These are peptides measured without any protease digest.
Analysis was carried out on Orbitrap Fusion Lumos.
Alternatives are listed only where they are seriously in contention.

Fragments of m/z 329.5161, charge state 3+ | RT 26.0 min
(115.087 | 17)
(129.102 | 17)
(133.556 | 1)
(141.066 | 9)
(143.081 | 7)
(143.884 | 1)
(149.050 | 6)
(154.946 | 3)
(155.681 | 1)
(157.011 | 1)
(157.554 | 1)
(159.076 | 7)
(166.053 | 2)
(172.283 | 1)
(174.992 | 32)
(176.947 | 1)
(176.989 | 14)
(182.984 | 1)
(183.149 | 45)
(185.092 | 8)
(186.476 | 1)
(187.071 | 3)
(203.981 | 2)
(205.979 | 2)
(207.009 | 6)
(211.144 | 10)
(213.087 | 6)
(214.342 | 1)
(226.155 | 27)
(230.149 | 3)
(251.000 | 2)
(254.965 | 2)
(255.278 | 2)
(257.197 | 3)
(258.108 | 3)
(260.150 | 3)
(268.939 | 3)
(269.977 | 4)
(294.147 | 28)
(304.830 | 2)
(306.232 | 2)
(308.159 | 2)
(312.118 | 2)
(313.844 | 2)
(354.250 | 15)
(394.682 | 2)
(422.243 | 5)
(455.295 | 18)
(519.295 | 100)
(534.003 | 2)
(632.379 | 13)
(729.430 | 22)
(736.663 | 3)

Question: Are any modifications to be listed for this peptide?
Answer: Yes, it has oxidation on M9.

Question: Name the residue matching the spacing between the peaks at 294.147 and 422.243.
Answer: Peak-to-peak difference 128.096; matches lysine (K), residue mass 128.095.

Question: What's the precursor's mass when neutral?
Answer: That works out to 985.526 Da: (m/z − 1.00728) × 3.

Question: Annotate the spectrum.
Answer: 519.30 is y4; 183.15 is int(PL-CO); 294.15 is y2; 226.16 is int(PK); 729.43 is y6; 455.30 is y4-CH4SO; 115.09 is a2; 354.25 is int(PKK); 632.38 is y5; 211.14 is int(PL); 185.09 is int(DP-CO); 143.08 is b2; 159.08 is int(AD-CO); 213.09 is int(DP); 422.24 is y3; 230.15 is y2-CH4SO; 257.20 is int(KK); 260.15 is y4 2+; 187.07 is int(AD); 258.11 is b3; 166.05 is y1

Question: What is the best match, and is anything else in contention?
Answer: AADPLPKKM(+15.99) (prob. 99%)

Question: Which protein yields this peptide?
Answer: Pecanex-like protein 2 (PCNX2, A6NKB5), residues 1079 to 1087.

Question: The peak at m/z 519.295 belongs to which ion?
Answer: That's y4 at m/z 519.295, in other words the last 4 residues (PKKM), charge 1+.

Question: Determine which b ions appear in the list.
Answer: b2 and b3.

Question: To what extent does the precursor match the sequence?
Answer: The deviation from the calculated m/z of 329.5162 is -0.2 ppm.